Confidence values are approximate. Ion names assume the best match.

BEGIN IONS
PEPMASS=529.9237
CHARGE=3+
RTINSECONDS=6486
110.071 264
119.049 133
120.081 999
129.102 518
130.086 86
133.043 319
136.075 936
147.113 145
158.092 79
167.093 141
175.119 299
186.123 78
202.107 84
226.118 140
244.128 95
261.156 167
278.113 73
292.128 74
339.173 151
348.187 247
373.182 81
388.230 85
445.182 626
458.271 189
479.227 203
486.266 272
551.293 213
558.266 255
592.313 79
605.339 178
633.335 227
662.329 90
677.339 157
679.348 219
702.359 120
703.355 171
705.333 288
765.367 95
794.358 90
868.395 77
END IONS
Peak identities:
y1: 147.11
y2: 261.16
y3: 348.19
y4: 479.23
y5: 592.31
b3: 445.18
b4: 558.27
b5: 705.33
b6: 868.40
y1-H2O: 129.10
y1-NH3: 130.09
y2-NH3: 244.13
y6-H2O: 702.36
a5: 677.34
int. YQ: 292.13
imm. H: 110.07
imm. F: 120.08
imm. Y: 136.08
Putative IDs:
1. [+57.0215]-SYHIFYQIMSNK 0.65
2. SYH[+57.0215]IFYQIMSNK 0.10
3. something unlisted 0.25
Positional isomers that this scan does not fully resolve.
Precursor neutral mass: 1586.749 Da

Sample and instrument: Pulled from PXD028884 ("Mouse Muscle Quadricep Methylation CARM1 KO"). Biological source: Mus musculus. Recorded for this sample: material: quadriceps muscle; genotype: CARM1 muscle knockout; extract: monomethyl arginine immunoaffinity enrichment. The digest was prepared with trypsin. Data were collected with HCD fragmentation on Q Exactive HF.